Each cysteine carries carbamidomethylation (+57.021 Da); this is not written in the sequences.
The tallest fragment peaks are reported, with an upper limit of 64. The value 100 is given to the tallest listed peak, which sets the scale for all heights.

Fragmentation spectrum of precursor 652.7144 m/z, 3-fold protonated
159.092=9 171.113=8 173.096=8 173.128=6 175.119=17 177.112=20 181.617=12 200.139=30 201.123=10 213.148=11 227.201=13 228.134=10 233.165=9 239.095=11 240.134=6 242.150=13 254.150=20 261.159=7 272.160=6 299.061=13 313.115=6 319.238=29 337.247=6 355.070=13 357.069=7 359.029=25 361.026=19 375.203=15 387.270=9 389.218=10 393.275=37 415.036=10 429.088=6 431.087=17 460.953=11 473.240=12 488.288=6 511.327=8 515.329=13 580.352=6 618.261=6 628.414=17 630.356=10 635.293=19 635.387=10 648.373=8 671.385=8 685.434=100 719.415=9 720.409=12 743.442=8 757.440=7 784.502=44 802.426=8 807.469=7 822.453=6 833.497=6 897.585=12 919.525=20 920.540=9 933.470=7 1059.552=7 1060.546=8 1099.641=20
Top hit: NLFLQLQSDLVGIQVLR
Reliability: confident
Other contenders: n/a
PTMs: none
Calculated monoisotopic mass: 1955.1204 Da
Error: +0.5 ppm
Bond coverage: 11 of 16
Organism: Drosophila melanogaster
Cleavage: one end was not made by the enzyme
Labelled peaks: 175.119 (y1+), 387.270 (y3+), 515.329 (y4+), 628.414 (y5+), 685.434 (y6+), 784.502 (y7+), 897.585 (y8+), 1099.641 (y10+), 228.134 (b2+), 375.203 (b3+), 488.288 (b4+), 1059.552 (b9+), 200.139 (a2+), 389.218 (FLQ internal), 1060.546 (b9+ M+1)

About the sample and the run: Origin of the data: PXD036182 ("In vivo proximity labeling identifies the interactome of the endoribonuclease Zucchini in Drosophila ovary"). The sample is from Drosophila melanogaster. Ovaries lysed in SDS, acetone precipitated, urea denatured, reduced, alkylated, trypsin digested; biotinylated peptides enriched on streptavidin beads and eluted with acetonitrile/TFA; label-free LC-MS/MS on Orbitrap Eclipse. The sample: material: ovary; genotype: transgenic Zucchini-TurboID; treatment: bait: Zucchini-TurboID; extract: streptavidin-enriched biotinylated peptides. The digestion used trypsin. The instrument in this experiment was Orbitrap Eclipse; ions were fragmented by HCD.